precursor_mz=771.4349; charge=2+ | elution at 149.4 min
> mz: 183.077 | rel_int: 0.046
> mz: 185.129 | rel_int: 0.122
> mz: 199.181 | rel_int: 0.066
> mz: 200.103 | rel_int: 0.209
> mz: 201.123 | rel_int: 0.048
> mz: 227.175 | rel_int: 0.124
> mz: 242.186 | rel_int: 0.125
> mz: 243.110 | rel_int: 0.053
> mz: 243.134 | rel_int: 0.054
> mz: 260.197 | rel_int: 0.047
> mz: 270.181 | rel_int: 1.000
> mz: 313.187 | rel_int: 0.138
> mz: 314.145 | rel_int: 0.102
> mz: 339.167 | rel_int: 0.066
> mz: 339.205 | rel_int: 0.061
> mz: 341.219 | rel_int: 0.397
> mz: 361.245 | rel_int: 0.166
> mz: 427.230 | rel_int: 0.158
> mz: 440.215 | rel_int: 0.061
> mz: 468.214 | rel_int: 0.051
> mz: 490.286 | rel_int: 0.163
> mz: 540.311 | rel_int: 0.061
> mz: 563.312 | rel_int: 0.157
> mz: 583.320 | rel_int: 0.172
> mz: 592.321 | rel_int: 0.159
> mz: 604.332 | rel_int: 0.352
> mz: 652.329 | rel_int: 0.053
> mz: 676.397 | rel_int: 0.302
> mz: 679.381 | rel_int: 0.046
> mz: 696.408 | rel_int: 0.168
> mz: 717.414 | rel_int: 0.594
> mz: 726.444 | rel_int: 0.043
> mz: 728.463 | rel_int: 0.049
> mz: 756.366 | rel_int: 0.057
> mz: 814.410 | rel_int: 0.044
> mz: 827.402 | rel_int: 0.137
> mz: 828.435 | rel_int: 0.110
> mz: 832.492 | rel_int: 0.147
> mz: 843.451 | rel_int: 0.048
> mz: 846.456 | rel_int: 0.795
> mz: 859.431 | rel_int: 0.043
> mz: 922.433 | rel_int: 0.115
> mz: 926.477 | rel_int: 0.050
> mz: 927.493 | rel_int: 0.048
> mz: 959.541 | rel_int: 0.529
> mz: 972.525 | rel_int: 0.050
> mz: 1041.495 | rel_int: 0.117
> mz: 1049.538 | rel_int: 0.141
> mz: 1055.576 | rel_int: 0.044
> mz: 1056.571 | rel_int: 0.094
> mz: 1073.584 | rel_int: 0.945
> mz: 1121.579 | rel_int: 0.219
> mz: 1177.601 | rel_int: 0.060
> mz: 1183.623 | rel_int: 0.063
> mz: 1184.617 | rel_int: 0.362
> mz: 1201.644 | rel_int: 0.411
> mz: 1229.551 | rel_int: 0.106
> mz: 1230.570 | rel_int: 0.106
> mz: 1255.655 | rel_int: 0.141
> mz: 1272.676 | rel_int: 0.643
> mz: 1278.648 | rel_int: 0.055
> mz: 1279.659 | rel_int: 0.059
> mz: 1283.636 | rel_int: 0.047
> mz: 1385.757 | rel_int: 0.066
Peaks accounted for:
185.129,internal IA
200.103,internal AQ
242.186,a2
243.110,internal QN
243.134,internal LE
260.197,y2
270.181,b2
313.187,internal IAQ
314.145,internal AQN
341.219,b3
361.245,y3
427.230,internal IAQN
490.286,y4
583.320,b5
592.321,y10-H2O 2+
604.332,y5
679.381,b6-NH3
696.408,b6
717.414,y6
846.456,y7
959.541,y8
1055.576,y9-H2O
1073.584,y9
1183.623,y10-H2O
1184.617,y10-NH3
1201.644,y10
1255.655,y11-NH3
1272.676,y11
1385.757,y12
Peptide: (carb)-LIAQNLELNETIK
ID confidence: 99%
Modified residues: carbamylation on the N-terminus; Calculated mass: 1540.8461 Da; Precursor mass error: +5.9 ppm; Backbone bonds with an ion: 11 of 12; Protein's organism: Homo sapiens; Precursor neutral mass: 1540.855 Da; Order not shown by the fragments: I12-K13

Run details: Sample species: Homo sapiens. Sample details: run type: fraction series; material: cell lysate tryptic digest; method: 2D SCX-RP UHPLC-MS/MS, long gradients; fraction: SCX flow-through. Proteins were digested with trypsin. Fragmentation = HCD.